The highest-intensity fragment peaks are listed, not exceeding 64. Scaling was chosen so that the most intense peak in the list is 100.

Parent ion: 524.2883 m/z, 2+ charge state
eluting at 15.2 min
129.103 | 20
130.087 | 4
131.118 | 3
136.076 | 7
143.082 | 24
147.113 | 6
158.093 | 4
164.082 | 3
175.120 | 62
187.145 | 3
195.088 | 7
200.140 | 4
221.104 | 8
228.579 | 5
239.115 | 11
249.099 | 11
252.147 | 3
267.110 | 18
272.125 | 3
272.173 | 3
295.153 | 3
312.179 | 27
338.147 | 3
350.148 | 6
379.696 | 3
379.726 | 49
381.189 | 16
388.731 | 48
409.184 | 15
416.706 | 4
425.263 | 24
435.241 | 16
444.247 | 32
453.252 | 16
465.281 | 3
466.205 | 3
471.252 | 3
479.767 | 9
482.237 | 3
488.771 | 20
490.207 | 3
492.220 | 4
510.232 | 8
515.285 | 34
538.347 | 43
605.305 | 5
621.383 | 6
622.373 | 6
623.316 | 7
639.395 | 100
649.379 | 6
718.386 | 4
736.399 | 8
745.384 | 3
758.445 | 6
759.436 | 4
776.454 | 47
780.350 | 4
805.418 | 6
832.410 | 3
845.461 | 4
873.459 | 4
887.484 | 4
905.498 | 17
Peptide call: AAEHTLLHR (confident, 99%)
PTMs: none
Explained intensity: 84%
Bond coverage: 8 of 8
Neutral mass: 1046.562 Da
Stretches of unproven order: none
Labelled peaks: y1 175.120, y2 312.179, y3 425.263, y4 538.347, y5 639.395, y6 776.454, y6++ 388.731, y7 905.498, y7++ 453.252, y8++ 488.771, b2 143.082, b3 272.125, b4 409.184, b5 510.232, b6 623.316, b7 736.399, b8 873.459, y1-NH3 158.093, y2-NH3 295.153, y5-H2O 621.383, y5-NH3 622.373, y6-H2O 758.445, y6-H2O++ 379.726, y7-H2O 887.484, y7-H2O++ 444.247, y8-H2O++ 479.767, b5-H2O 492.220, b6-H2O 605.305, b7-H2O 718.386, a4 381.189, a5 482.237, a8 845.461, precursor-H2O++ 515.285, int HT-H2O 221.104, int HT 239.115, int EH-H2O 249.099, int EH 267.110, int AEH 338.147, int HTLL 465.281

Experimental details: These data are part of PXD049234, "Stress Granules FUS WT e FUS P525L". Taxon: Homo sapiens. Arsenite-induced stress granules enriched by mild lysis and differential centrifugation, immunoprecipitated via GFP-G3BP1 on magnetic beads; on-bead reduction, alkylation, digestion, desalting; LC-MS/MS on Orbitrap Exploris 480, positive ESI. Recorded for this sample: material: stress granule immunoprecipitate; genotype: FUS P525L; treatment: anti-GFP pull-down (GFP-G3BP1); stress: sodium arsenite 0.5 mM. The protease here was trypsin. Instrument: Orbitrap Exploris 480, HCD.